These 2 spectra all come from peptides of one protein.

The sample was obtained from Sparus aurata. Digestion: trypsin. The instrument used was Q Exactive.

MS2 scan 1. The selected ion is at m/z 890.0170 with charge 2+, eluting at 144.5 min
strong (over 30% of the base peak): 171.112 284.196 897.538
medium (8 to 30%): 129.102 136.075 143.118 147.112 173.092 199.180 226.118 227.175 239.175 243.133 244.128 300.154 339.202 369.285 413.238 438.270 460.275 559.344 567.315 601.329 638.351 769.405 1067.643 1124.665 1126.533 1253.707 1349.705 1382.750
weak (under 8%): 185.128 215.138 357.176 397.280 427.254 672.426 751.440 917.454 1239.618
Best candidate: VALIEEGGIPQLVEALK, 99%
Identified fragments:
129.102 → y1-H2O
143.118 → a2
147.112 → y1
171.112 → b2
185.128 → int. AL
199.180 → int. LI-CO
215.138 → int. IE-CO
226.118 → int. PQ
227.175 → int. LI
243.133 → int. IE
284.196 → b3
300.154 → int. VEA
339.202 → int. IPQ
357.176 → int. EGGI
369.285 → a4
397.280 → b4
413.238 → int. LVEA
427.254 → int. ALIE
438.270 → int. PQLV
460.275 → y4
559.344 → y5
567.315 → int. PQLVE
638.351 → int. PQLVEA
672.426 → y6
769.405 → b8
897.538 → y8
1067.643 → y10
1124.665 → y11
1253.707 → y12
1382.750 → y13

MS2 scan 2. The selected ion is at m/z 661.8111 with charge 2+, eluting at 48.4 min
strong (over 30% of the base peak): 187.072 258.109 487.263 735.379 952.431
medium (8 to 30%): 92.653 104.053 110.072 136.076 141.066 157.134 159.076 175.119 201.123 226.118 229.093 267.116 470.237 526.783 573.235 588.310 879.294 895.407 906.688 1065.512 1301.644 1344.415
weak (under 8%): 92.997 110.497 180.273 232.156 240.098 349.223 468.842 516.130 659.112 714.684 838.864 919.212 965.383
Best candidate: GEAIGC[Carbamidomethyl]FTPQSR, 99%
Identified fragments:
159.076 → a2
175.119 → y1
187.072 → b2
226.118 → int. PQ
240.098 → b3-H2O
258.109 → b3
470.237 → y4-NH3
487.263 → y4
588.310 → y5
735.379 → y6
895.407 → y7
952.431 → y8
1065.512 → y9

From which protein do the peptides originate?
Plakophilin 3a (PKP3, A0A671U3G5).

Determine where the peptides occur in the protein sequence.
VALIEEGGIPQLVEALK (448-464), GEAIGCFTPQSR (614-625).

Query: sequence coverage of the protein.
29/849 residues (3%).